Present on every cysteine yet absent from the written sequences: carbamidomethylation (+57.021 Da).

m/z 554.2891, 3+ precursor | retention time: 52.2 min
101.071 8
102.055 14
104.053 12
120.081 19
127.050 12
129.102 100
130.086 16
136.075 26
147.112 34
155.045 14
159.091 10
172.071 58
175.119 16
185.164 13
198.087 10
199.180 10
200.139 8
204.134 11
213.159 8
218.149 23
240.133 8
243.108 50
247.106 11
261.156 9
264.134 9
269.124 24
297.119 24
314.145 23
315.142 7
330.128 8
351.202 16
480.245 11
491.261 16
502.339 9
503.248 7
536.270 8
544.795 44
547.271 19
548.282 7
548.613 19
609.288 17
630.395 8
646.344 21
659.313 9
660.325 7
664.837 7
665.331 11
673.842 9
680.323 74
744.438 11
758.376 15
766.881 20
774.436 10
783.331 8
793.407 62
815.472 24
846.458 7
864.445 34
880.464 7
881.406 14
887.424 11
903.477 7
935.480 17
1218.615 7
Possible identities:
  KWQSEVEKVAEEAK, probability 99%
PTMs: none
Calculated monoisotopic mass: 1659.8468 Da
Error: -0.8 ppm
Backbone bonds with an ion: 10 of 13
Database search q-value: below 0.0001
Identified fragments:
101.071 8 immonium Q
102.055 14 immonium E
104.053 12 unassigned
120.081 19 unassigned
127.050 12 unassigned
129.102 100 y1-H2O
130.086 16 y1-NH3
136.075 26 unassigned
147.112 34 y1
155.045 14 unassigned
159.091 10 immonium W
172.071 58 unassigned
175.119 16 unassigned
185.164 13 unassigned
198.087 10 unassigned
199.180 10 unassigned
200.139 8 y2-H2O
204.134 11 unassigned
213.159 8 unassigned
218.149 23 y2
240.133 8 unassigned
243.108 50 unassigned
247.106 11 unassigned
261.156 9 unassigned
264.134 9 unassigned
269.124 24 unassigned
297.119 24 unassigned
314.145 23 unassigned
315.142 7 unassigned
330.128 8 internal AEE
351.202 16 unassigned
480.245 11 unassigned
491.261 16 unassigned
502.339 9 unassigned
503.248 7 unassigned
536.270 8 unassigned
544.795 44 unassigned
547.271 19 y5
548.282 7 precursor-H2O(3+)
548.613 19 precursor-NH3(3+)
609.288 17 unassigned
630.395 8 unassigned
646.344 21 y6
659.313 9 b5
660.325 7 unassigned
664.837 7 y12-H2O(2+)
665.331 11 y12-NH3(2+)
673.842 9 y12(2+)
680.323 74 unassigned
744.438 11 unassigned
758.376 15 b6
766.881 20 y13(2+)
774.436 10 y7
783.331 8 unassigned
793.407 62 unassigned
815.472 24 unassigned
846.458 7 unassigned
864.445 34 unassigned
880.464 7 unassigned
881.406 14 unassigned
887.424 11 b7
903.477 7 y8
935.480 17 unassigned
1218.615 7 y11
Probably mixed in: GNAAIAEEFGK (2+, m/z 553.78): 172.071 -> b2, 204.134 -> y2, 243.108 -> b3, 314.145 -> b4, 351.202 -> y3, 480.245 -> y4, 609.288 -> y5, 680.323 -> y6, 793.407 -> y7, 864.445 -> y8, 935.480 -> y9

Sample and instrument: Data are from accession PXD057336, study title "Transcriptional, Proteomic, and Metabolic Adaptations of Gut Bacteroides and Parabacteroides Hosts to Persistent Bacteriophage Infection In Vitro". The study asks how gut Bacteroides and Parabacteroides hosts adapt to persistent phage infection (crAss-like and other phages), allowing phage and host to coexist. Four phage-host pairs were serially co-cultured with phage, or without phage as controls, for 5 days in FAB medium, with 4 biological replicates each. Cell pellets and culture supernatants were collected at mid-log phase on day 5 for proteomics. Digestion protease: trypsin. Instrument = Orbitrap Exploris 480; fragmentation = HCD.